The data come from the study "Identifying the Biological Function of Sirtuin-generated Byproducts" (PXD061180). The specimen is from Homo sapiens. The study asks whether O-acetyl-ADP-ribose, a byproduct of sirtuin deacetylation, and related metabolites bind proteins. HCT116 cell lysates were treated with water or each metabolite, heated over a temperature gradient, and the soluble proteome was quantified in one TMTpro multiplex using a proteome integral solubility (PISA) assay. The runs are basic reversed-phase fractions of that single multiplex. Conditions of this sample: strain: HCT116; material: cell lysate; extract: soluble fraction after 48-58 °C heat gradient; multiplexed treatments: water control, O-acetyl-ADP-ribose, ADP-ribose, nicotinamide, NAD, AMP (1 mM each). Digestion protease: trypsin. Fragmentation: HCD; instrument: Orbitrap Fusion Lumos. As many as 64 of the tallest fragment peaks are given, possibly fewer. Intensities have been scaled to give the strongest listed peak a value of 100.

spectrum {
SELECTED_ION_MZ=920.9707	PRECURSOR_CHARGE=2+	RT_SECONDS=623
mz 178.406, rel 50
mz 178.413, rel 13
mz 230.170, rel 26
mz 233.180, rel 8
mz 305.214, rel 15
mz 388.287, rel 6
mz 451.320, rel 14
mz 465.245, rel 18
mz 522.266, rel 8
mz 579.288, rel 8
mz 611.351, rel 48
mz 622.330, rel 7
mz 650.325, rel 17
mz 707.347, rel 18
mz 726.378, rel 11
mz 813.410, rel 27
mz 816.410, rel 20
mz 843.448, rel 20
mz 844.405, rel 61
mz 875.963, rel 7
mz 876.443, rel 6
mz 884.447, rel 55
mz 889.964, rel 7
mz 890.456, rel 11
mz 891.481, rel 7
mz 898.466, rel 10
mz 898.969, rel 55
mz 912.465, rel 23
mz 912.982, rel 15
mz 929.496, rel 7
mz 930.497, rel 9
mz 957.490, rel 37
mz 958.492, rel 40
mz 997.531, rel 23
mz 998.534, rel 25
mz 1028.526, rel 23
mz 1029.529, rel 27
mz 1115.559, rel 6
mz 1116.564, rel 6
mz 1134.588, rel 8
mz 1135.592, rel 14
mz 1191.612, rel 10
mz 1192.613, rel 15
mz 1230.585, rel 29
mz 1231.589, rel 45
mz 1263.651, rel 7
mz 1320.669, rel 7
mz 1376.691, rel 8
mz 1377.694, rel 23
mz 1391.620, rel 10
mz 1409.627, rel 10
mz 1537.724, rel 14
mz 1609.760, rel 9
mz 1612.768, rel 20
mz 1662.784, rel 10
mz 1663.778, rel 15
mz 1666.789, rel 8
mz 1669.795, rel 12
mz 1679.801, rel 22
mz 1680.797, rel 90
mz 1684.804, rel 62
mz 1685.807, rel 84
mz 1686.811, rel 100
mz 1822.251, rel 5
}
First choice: (tmtpro)-C(cam)GGAGHIASDC(cam)K(tmtpro) - 99%
Modifications: a TMTpro tag on the N-terminus, carbamidomethylation on C1, carbamidomethylation on C11 and a TMTpro tag on K12
Molecular formula: C63[13C]14H127N19[15N]4O24S2
Error: +2.8 ppm
Share of listed intensity explained: 40%
Bond coverage: 11 of 11
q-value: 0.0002
Protein match: Splicing factor 1 (SF1, Q15637)
Protein positions: 282-293
Measured neutral mass: 1839.927 Da
Order not shown by the fragments: none
Fragment annotation: 451.320 [y1], 611.351 [y2], 726.378 [y3], 813.410 [y4], 884.447 [y5], 997.531 [y6], 1134.588 [y7], 1191.612 [y8], 1376.691 [y11], 465.245 [b1], 522.266 [b2], 579.288 [b3], 650.325 [b4], 707.347 [b5], 844.405 [b6], 957.490 [b7], 1028.526 [b8], 1115.559 [b9], 1230.585 [b10], 622.330 [a4], 816.410 [a6], 929.496 [a7], 305.214 [cleaved tag], 958.492 [b7 isotope], 998.534 [y6 isotope], 1029.529 [b8 isotope], 1116.564 [b9 isotope]